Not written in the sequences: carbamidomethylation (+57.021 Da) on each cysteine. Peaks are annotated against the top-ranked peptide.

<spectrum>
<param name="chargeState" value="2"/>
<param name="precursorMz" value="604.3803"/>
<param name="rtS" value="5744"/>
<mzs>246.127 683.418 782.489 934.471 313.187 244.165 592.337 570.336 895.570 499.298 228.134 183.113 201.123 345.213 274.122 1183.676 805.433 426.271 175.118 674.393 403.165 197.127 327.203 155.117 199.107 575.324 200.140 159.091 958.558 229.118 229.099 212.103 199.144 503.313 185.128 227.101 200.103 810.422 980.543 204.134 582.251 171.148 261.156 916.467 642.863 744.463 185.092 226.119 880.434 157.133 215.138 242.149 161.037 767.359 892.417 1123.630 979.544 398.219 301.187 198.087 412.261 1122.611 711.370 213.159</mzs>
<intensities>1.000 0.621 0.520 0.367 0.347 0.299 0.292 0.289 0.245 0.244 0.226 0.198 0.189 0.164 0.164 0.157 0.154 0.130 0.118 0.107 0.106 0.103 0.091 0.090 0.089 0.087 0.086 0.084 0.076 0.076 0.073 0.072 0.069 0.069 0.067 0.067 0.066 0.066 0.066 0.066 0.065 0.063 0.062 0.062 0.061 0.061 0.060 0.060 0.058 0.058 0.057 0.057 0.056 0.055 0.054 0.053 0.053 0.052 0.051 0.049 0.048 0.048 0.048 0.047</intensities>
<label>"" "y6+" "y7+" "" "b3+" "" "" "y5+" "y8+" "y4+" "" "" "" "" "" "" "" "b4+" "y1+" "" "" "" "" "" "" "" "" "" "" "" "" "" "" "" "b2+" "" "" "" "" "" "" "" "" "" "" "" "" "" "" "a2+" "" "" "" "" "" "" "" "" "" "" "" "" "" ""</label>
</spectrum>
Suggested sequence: IAQLVIAPVQR
ID confidence: high
Close rivals: none
Explained intensity: 30%
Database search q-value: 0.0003
Neutral mass: 1206.746 Da
Residues whose order the peaks leave open: I1-A2, P8-Q10

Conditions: Origin (species): Aquifex aeolicus. The sample was digested using trypsin. Peptides were fragmented with HCD and the spectra were recorded on Q Exactive.